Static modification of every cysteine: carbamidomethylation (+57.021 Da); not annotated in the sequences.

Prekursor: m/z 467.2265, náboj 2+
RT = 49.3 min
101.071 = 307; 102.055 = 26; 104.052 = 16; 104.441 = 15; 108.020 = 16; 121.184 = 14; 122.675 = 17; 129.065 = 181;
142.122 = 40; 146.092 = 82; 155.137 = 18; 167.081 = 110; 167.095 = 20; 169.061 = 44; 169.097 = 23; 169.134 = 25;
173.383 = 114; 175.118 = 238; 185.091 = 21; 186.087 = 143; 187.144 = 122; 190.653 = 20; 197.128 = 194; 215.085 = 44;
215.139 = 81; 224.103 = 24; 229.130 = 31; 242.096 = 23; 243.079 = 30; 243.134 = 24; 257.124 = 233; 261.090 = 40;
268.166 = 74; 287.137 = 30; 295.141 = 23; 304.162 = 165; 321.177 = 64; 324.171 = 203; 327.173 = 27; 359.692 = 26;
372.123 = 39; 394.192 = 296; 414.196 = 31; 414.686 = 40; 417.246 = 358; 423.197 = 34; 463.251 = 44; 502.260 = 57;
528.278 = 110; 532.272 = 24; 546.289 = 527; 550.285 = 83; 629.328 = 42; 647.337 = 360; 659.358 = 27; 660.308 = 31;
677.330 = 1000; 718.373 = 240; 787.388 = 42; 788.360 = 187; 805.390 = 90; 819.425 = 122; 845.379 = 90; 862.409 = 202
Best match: AGQMELER
Conf.: 99%
Next best: n/a
PTMs: none
Molecular formula: C37H64N12O14S
Error: -0.1 ppm
Bonds covered: 7 of 7
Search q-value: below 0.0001
Protein: Aminopeptidase (pepN, A0A0D8FXE1)
Protein positions: 287-294
Assignments:
677.330: y5
546.289: y4
417.246: y3
101.071: a2
394.192: y6-18^2
175.118: y1
257.124: b3
862.409: y7
788.360: y6-17
129.065: b2
304.162: y2
186.087: int(GQ)
528.278: y4-18
805.390: y6
845.379: y7-17
215.139: int(EL-28)
261.090: int(ME)
423.197: y7-17^2
660.308: y5-17
229.130: a3
243.079: int(ME-18)
287.137: y2-17
102.055: immonium E
243.134: int(EL)
104.052: immonium M

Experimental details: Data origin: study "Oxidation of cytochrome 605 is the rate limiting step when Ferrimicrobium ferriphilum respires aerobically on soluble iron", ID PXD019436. Origin (species): Ferrimicrobium acidiphilum DSM 19497. Proteins were proteolysed with trypsin. The instrument in this experiment was Orbitrap Fusion; ions were fragmented by HCD.